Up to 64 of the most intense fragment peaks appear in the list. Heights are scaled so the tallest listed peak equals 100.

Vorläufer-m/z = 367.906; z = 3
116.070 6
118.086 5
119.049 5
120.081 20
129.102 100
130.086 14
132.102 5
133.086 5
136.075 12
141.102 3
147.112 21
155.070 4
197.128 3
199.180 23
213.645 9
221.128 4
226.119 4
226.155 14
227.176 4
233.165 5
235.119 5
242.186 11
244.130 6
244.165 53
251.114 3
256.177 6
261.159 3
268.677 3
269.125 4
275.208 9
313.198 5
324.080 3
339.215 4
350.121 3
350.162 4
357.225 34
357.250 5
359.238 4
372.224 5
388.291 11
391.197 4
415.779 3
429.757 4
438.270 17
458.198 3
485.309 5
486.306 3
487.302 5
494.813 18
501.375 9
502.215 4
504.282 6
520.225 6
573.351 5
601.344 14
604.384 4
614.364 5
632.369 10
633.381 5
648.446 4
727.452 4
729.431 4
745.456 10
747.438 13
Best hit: LLKDKFIPK
Estimated confidence: 99%
Chemical formula: C54H92N12O12
Share of listed intensity explained: 56%
Peak labels: 120.081 -> imm(F), 129.102 -> y1-H2O, 130.086 -> y1-NH3, 147.112 -> y1, 199.180 -> a2, 226.155 -> y2-H2O, 227.176 -> b2, 244.165 -> y2, 357.250 -> y3, 372.224 -> int KDK, 391.197 -> int DKF, 429.757 -> y7-NH3++, 438.270 -> y7++, 485.309 -> int LKDK, 486.306 -> y4-H2O, 494.813 -> y8++, 504.282 -> int DKFI, 727.452 -> b6-H2O, 729.431 -> y6-H2O, 745.456 -> b6, 747.438 -> y6

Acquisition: Species: Homo sapiens. Sample conditions: strain: LP-1; material: cell line MHC class I immunopeptides; extract: 20% acetonitrile C18 elution. Protease: none. How were the spectra acquired? On Q Exactive, using HCD.